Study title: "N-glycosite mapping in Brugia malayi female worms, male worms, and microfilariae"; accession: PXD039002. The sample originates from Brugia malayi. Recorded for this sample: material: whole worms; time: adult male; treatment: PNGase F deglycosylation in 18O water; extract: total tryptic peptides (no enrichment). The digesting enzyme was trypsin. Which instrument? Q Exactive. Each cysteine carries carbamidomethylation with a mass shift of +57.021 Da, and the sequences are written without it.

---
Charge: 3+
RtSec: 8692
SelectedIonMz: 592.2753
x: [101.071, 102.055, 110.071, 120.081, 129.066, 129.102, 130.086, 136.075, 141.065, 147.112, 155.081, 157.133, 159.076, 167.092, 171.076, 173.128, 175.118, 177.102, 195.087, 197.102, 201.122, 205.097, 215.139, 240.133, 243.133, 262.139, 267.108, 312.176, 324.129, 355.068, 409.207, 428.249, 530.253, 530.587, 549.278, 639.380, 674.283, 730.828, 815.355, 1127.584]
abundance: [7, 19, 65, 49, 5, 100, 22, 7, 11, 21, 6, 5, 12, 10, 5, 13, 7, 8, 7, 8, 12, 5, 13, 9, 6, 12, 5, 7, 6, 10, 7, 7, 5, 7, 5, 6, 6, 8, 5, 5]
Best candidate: GEKIEEDEGHEIFDK, probability 0.90
PTMs: none
Chemical formula: C76H115N19O30
Error: -0.9 ppm
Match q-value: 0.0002
Order taken from the database: G1-E2, E5-I12
Ions assigned: 102.055 immonium E, 110.071 immonium H, 120.081 immonium F, 129.102 y1-H2O, 130.086 y1-NH3, 147.112 y1, 159.076 a2, 262.139 y2, 324.129 EGH internal, 409.207 y3, 428.249 b4, 530.253 y13 3+, 530.587 y13 3+ 13C, 674.283 y11 2+, 730.828 y12 2+